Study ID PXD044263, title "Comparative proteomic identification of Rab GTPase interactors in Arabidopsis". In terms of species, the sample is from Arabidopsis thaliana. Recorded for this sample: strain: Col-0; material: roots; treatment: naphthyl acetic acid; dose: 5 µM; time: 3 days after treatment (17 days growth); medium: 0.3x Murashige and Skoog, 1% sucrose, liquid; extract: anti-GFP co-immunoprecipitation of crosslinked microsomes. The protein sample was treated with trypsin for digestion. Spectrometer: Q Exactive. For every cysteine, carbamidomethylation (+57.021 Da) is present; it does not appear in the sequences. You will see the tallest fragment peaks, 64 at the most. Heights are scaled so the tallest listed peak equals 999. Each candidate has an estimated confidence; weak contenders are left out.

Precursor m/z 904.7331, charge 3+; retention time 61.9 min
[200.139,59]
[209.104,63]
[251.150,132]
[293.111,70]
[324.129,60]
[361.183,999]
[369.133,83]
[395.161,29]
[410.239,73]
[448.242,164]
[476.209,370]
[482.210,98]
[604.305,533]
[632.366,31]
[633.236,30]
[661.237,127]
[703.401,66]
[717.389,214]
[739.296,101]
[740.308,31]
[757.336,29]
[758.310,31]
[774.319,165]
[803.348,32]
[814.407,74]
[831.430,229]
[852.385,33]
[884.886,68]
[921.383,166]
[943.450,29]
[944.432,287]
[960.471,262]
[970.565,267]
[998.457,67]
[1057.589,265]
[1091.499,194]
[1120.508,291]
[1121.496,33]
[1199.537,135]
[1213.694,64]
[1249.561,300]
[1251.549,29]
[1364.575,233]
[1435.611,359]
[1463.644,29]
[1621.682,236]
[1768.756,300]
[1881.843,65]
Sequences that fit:
#1 AVYECAHLFWADECENLKDGER 99%
PTMs: only the fixed ones
Mass error: +1.1 ppm
Matched intensity: 71%
Bond coverage: 13 of 21
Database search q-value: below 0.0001
Stretches of unproven order: A1-H7, G20-R22
What each peak is: 361.183 -> y3 | 476.209 -> y4 | 604.305 -> y5 | 717.389 -> y6 | 831.430 -> y7 | 960.471 -> y8 | 1120.508 -> y9 | 1249.561 -> y10 | 1364.575 -> y11 | 1435.611 -> y12 | 1621.682 -> y13 | 1768.756 -> y14 | 884.886 -> y14^2 | 1881.843 -> y15 | 944.432 -> b8 | 1091.499 -> b9 | 1463.644 -> b12 | 814.407 -> y7-NH3 | 943.450 -> y8-NH3 | 209.104 -> int. AH | 251.150 -> int. HL | 293.111 -> int. YE | 369.133 -> int. CAH